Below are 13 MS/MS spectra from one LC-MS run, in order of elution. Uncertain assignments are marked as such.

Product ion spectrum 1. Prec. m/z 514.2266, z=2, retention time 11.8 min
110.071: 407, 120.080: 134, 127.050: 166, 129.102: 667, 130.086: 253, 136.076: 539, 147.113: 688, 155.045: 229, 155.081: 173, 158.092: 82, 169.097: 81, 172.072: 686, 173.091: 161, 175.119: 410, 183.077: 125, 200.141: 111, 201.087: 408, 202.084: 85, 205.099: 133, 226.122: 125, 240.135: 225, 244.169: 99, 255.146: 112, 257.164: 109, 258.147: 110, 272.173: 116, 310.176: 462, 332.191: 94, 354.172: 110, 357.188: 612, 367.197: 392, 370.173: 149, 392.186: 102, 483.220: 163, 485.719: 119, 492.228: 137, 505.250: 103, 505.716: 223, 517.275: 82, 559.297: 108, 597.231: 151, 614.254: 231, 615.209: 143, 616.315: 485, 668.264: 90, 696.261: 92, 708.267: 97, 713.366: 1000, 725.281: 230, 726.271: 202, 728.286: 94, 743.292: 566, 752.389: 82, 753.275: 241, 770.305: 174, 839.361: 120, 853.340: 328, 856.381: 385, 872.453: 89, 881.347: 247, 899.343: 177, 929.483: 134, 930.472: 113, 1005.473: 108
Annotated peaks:
147.113  y1+
332.191  y3+
483.220  y4+
614.254  y5+
743.292  y6+
856.381  y7+
485.719  y8++
172.072  b2+
696.261  b6+
753.275  b7+
881.347  b8+
129.102  y1-H2O+
130.086  y1-NH3+
258.147  y2-NH3+
597.231  y5-NH3+
725.281  y6-H2O+
726.271  y6-NH3+
839.361  y7-NH3+
155.045  b2-NH3+
257.164  a3+
668.264  a6+
853.340  a8+
505.716  prec-NH3++
Proposed sequence: GNLEMEGQK with a sodium ion in place of a proton (+21.982 Da); the site is not settled
Assignment confidence: highly likely

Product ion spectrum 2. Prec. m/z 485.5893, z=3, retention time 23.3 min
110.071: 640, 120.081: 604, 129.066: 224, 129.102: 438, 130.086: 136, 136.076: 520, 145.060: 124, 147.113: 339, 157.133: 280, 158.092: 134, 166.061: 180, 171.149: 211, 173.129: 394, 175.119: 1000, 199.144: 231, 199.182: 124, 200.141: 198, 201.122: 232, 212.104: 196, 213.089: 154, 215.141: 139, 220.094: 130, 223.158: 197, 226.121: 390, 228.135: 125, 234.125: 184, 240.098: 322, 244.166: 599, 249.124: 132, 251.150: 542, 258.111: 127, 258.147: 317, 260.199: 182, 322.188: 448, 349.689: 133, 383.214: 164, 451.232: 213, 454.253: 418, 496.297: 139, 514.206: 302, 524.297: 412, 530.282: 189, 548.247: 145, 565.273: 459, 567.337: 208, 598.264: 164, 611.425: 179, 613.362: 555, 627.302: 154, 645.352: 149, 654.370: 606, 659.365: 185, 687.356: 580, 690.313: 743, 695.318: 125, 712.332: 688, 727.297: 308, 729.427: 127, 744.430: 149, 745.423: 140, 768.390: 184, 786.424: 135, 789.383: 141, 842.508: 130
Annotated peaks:
175.119  y1+
322.188  y2+
530.282  y4+
690.313  y5+
789.383  y6+
251.150  b2+
158.092  y1-NH3+
223.158  a2+
110.071  immonium H
120.081  immonium F
Proposed sequence: LHVVNTVC[+57.0215]AHFR at M+2
Assignment confidence: highly likely
Also possible: LHVVN[+0.9840]TVC[+57.0215]AHFR at M+1 [less likely]
The extra dalton could be deamidation or an isotope peak.

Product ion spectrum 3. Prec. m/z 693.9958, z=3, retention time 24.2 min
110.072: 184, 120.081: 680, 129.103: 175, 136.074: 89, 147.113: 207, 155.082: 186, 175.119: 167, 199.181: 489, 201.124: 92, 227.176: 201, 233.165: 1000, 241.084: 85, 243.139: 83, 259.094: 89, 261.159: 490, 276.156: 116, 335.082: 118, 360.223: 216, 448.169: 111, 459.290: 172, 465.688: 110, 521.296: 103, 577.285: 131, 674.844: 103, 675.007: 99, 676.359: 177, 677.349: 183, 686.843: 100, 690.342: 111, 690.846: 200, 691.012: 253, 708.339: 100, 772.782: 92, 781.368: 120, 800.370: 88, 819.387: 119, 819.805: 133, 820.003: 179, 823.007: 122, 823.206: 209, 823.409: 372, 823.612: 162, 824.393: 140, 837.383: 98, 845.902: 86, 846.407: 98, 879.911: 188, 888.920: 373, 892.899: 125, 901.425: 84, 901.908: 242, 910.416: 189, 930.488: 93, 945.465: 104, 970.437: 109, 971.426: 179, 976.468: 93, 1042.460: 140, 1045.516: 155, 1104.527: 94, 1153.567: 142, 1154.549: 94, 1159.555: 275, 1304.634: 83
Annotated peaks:
147.113  y1+
276.156  y2+
690.342  y5+
819.387  y6+
1304.634  y10+
781.368  y12++
845.902  y13++
910.416  y14++
261.159  b2+
976.468  b8+
1104.527  b9+
129.103  y1-H2O+
708.339  y11-NH3++
837.383  y13-NH3++
901.425  y14-H2O++
901.908  y14-NH3++
233.165  a2+
120.081  immonium F
846.407  y13++ M+1
Proposed sequence: FLEEEQSLQR[+0.9840]EREEEK
Assignment confidence: highly likely

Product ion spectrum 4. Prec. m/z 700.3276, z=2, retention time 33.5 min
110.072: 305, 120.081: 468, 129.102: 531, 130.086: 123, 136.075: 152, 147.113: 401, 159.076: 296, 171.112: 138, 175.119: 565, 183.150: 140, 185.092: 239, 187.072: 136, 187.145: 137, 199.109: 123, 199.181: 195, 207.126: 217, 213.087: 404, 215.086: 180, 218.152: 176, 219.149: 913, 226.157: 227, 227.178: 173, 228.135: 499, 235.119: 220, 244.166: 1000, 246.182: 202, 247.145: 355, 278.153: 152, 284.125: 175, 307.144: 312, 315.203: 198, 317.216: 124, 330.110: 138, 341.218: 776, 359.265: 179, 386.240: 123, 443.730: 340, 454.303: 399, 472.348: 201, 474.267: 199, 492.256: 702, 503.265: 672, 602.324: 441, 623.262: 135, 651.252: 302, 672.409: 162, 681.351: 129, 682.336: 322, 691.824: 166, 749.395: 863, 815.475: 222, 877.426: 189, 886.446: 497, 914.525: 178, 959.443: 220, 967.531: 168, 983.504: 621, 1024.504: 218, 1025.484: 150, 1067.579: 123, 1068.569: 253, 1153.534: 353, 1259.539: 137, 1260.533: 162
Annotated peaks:
175.119  y1+
474.267  y4+
602.324  y5+
749.395  y6+
886.446  y7+
443.730  y7++
983.504  y8+
492.256  y8++
330.110  b3+
651.252  b6+
215.086  a2+
623.262  a6+
110.072  immonium H
120.081  immonium F
Proposed sequence: C[+39.9949]VSSPHFQVAER
Assignment confidence: more likely than not

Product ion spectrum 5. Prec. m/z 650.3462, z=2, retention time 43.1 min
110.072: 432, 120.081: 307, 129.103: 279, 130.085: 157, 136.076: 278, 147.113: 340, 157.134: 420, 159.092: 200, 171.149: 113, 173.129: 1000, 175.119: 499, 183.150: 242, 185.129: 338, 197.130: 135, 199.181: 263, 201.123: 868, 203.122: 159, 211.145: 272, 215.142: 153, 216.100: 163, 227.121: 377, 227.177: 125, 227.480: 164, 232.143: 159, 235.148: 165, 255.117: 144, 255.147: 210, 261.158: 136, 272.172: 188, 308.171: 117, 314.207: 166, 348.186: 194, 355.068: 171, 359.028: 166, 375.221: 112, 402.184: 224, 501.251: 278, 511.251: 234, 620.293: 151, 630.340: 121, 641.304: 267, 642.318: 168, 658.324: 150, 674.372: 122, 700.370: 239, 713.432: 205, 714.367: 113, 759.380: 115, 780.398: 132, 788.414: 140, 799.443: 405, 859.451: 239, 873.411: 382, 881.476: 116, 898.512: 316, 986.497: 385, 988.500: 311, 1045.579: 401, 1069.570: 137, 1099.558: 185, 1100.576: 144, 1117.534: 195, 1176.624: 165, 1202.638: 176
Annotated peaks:
175.119  y1+
272.172  y2+
700.370  y6+
799.443  y7+
898.512  y8+
1045.579  y9+
1176.624  y10+
255.117  b2+
402.184  b3+
501.251  b4+
714.367  b6+
255.147  y2-NH3+
881.476  y8-NH3+
227.121  a2+
120.081  immonium F
Proposed sequence: [+26.0157]-PMFVVNTNVPR
Assignment confidence: more likely than not

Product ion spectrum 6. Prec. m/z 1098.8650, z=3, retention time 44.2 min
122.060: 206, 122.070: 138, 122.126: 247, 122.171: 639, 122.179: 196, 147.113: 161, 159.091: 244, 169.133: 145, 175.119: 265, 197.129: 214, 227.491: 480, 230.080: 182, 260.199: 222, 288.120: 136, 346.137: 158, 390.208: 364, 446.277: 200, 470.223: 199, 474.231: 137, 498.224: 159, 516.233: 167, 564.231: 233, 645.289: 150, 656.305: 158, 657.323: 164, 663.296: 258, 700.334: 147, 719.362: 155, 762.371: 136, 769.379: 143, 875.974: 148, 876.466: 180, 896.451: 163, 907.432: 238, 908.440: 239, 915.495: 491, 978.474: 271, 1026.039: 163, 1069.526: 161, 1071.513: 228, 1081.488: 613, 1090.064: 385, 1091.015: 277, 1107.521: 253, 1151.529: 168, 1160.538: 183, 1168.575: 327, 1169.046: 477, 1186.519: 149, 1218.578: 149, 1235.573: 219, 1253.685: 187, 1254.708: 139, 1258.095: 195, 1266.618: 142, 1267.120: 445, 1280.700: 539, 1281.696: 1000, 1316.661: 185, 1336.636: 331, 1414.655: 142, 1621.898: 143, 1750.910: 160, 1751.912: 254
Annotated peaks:
147.113  y1+
260.199  y2+
719.362  y6+
907.432  y8+
978.474  y9+
1107.521  y10+
1235.573  y11+
1336.636  y12+
1169.046  y21++
1218.578  y22++
1267.120  y23++
1316.661  y24++
564.231  b5+
663.296  b6+
762.371  b7+
1160.538  y21-NH3++
1258.095  y23-H2O++
346.137  b3-H2O+
645.289  b6-H2O+
288.120  int(SEA)
700.334  int(PVKDME)
908.440  y8+ M+1
Proposed sequence: FSEAEVVPVPVKDMETAQ[+0.9840]TQEATSEDSQLK
Assignment confidence: more likely than not

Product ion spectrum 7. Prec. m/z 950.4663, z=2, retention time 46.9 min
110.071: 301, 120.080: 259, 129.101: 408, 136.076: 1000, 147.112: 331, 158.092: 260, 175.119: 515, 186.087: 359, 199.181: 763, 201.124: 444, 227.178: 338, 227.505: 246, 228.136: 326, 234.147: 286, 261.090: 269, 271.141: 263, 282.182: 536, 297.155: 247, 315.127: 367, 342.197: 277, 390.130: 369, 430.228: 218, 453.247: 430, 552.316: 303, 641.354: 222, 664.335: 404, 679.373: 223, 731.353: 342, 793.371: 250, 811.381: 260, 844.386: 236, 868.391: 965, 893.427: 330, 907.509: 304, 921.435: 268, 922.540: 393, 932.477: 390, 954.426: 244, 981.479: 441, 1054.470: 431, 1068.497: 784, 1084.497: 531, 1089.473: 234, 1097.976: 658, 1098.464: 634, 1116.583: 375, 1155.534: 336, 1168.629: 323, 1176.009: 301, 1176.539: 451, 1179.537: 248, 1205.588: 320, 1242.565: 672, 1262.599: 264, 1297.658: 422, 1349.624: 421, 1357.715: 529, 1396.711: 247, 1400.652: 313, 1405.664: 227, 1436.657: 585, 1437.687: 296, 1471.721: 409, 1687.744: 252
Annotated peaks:
147.112  y1+
234.147  y2+
664.335  y6+
793.371  y7+
921.435  y8+
1084.497  y9+
1155.534  y10+
1242.565  y11+
227.178  b2+
342.197  b3+
1436.657  b13+
129.101  y1-H2O+
199.181  a2+
136.076  immonium Y
Proposed sequence: IIDSARSAYQEAMDISK at M+2
Assignment confidence: highly likely

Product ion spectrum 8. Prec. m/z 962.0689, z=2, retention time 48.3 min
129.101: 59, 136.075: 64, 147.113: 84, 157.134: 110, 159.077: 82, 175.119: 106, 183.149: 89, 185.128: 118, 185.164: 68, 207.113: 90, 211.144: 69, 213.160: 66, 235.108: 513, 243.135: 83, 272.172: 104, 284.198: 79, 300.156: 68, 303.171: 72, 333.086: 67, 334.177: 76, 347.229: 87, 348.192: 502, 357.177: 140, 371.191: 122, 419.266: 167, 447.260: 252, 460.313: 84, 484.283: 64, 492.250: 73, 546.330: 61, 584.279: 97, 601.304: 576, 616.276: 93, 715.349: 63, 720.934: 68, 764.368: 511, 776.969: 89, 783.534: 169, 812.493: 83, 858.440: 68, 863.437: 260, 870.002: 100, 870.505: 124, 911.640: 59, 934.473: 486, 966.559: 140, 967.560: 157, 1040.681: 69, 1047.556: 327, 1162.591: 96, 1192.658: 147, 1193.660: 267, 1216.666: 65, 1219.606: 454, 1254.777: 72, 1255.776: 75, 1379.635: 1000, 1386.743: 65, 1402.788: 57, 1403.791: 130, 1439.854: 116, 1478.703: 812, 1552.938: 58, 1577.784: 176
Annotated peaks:
147.113  y1+
347.229  y3+
460.313  y4+
783.534  y7+
911.640  y8+
1040.681  y9+
1254.777  y11+
1439.854  y13+
1552.938  y14+
776.969  y14++
812.493  y15++
870.002  y16++
185.128  b2+
300.156  b3+
371.191  b4+
484.283  b5+
129.101  y1-H2O+
157.134  a2+
870.505  y16++ M+1
1255.776  y11+ M+1
Proposed sequence: ALN[+0.9840]ALGQDVEKPLILTVK
Assignment confidence: highly likely

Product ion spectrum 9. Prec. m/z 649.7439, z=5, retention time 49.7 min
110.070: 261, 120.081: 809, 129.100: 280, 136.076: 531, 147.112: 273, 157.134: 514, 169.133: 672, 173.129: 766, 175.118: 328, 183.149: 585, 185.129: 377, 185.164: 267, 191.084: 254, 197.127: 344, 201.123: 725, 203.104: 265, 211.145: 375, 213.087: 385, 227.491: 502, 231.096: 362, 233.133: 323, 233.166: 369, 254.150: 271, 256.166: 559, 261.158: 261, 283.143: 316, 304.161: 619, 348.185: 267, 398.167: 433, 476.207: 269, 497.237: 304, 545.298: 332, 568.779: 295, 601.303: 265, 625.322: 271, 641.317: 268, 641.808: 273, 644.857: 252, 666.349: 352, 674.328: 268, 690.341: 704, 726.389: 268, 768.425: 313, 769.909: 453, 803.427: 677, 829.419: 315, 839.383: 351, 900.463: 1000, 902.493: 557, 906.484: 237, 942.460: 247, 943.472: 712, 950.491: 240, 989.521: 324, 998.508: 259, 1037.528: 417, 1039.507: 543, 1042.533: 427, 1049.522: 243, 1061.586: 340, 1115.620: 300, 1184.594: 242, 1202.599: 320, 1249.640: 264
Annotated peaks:
147.112  y1+
261.158  y2+
348.185  y3+
768.425  y7+
1061.586  y10+
644.857  y12++
726.389  y13++
769.909  y14++
900.463  y17++
998.508  y19++
201.123  b2+
839.383  b8+
1039.507  b10+
568.779  b11++
1249.640  b12+
625.322  b12++
129.100  y1-H2O+
989.521  y19-H2O++
173.129  a2+
254.150  int(PVG)
398.167  int(FSY)
497.237  int(FSYV)
110.070  immonium H
120.081  immonium F
136.076  immonium Y
Proposed sequence: LSSGELDHTVPLPVGGFSYVQGHVGLHLSNK
Assignment confidence: highly likely

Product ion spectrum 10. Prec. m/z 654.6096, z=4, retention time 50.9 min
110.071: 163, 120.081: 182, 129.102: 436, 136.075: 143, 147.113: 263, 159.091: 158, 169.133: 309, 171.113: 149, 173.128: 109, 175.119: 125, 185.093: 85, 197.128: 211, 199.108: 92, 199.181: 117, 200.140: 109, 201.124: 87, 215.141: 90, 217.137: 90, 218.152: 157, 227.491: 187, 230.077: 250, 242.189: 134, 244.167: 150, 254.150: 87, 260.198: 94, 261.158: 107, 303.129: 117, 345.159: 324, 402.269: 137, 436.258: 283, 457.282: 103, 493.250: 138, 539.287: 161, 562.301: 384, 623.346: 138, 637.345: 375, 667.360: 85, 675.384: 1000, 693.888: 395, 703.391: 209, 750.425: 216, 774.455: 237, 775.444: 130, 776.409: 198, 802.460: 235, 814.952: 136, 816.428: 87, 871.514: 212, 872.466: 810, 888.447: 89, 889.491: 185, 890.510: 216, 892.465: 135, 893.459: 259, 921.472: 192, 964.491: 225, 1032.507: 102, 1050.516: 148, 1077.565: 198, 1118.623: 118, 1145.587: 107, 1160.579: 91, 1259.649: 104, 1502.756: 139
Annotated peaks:
147.113  y1+
218.152  y2+
402.269  y4+
562.301  y5+
675.384  y6+
774.455  y7+
871.514  y8+
436.258  y8++
242.189  b2+
1077.565  b9+
539.287  b9++
637.345  b11++
693.888  b12++
750.425  b13++
814.952  b14++
872.466  b15++
129.102  y1-H2O+
200.140  y2-H2O+
201.124  y2-NH3+
169.133  int(PV-CO)
197.128  int(PV)
345.159  int(LC[+57.0215]A)
110.071  immonium H
159.091  immonium W
Proposed sequence: IKGWVNQNHPVLLEDPVLC[+57.0215]AIAK at M+1
Assignment confidence: almost certain

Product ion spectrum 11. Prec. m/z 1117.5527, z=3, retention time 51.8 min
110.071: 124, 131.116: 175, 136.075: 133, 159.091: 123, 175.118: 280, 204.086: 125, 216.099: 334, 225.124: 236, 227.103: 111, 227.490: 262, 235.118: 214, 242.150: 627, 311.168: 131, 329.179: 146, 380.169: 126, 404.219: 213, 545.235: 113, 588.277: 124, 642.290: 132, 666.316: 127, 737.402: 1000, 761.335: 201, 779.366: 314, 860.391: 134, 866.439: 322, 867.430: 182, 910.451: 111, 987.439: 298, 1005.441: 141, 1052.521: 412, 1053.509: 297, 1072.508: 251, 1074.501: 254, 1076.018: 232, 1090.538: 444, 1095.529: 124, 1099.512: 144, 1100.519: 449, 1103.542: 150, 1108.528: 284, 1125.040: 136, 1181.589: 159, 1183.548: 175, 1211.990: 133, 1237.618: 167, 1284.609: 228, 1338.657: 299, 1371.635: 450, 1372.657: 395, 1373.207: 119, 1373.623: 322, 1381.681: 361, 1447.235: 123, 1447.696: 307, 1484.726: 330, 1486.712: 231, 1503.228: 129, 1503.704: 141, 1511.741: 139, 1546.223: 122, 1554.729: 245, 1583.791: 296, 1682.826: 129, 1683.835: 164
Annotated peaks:
175.118  y1+
404.219  y3+
737.402  y6+
866.439  y7+
1052.521  y8+
1183.548  y9+
1284.609  y10+
1371.635  y11+
1484.726  y12+
1583.791  y13+
1682.826  y14+
910.451  y15++
1125.040  y19++
1181.589  y20++
1381.681  y24++
1554.729  y27++
242.150  b2+
329.179  b3+
588.277  b5+
860.391  b8+
1372.657  y24-H2O++
1546.223  y27-NH3++
225.124  b2-NH3+
311.168  b3-H2O+
227.103  int(EP)
235.118  int(PH)
110.071  immonium H
159.091  immonium W
1683.835  y14+ M+1
Proposed sequence: LQSQMSGQQLVDQSHVVLSTMWEPHVTQR at M+1
Assignment confidence: highly likely

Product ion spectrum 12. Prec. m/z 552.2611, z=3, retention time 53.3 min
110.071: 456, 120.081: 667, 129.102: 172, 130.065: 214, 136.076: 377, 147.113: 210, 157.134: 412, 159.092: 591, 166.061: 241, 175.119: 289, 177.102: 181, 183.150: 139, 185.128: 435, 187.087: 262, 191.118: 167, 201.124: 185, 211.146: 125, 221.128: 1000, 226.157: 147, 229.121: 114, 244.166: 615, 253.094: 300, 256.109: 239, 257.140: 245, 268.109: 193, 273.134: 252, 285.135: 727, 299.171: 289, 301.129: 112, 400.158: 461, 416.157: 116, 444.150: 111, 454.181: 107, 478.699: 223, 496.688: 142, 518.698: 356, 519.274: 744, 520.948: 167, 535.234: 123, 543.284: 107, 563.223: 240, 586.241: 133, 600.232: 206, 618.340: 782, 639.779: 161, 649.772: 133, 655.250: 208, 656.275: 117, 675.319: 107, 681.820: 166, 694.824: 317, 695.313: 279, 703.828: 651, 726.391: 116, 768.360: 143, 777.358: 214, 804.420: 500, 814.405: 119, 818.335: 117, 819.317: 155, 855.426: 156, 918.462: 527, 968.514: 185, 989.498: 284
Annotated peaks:
147.113  y1+
244.166  y2+
675.319  y11++
703.828  y12++
777.358  y13++
129.102  y1-H2O+
226.157  y2-H2O+
694.824  y12-H2O++
695.313  y12-NH3++
768.360  y13-H2O++
221.128  a2+
120.081  immonium F
136.076  immonium Y
Proposed sequence: TFGTFSVEEYVLPK, carrying a calcium ion in place of two protons (+37.947 Da) at an undetermined site
Assignment confidence: about even

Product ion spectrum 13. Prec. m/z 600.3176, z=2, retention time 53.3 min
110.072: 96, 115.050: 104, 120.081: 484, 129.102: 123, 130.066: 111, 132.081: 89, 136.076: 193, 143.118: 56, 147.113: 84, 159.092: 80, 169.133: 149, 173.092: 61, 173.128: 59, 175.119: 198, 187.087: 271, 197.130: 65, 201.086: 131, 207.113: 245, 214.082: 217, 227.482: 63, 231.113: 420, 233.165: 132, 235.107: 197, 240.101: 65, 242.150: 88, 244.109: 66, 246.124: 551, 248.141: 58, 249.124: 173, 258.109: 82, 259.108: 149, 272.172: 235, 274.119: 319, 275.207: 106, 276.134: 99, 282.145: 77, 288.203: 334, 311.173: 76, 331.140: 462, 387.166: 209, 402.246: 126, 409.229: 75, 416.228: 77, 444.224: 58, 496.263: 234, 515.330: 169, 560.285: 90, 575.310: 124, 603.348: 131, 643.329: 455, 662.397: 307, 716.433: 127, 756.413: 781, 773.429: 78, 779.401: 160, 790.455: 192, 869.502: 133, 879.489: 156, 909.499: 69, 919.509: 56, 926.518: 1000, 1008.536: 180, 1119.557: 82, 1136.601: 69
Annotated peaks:
175.119  y1+
272.172  y2+
409.229  y3+
496.263  y4+
643.329  y5+
756.413  y6+
869.502  y7+
926.518  y8+
274.119  b2+
331.140  b3+
444.224  b4+
909.499  y8-NH3+
246.124  a2+
416.228  a4+
207.113  int(FS-CO)
235.107  int(FS)
244.109  int(WG)
110.072  immonium H
120.081  immonium F
159.092  immonium W
Proposed sequence: SWGILFSHPR
Assignment confidence: almost certain

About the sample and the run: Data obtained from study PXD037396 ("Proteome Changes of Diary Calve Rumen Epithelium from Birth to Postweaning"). Sample from Bos taurus. Enzymatic digestion was performed using trypsin. Instrument: Q Exactive HF, HCD.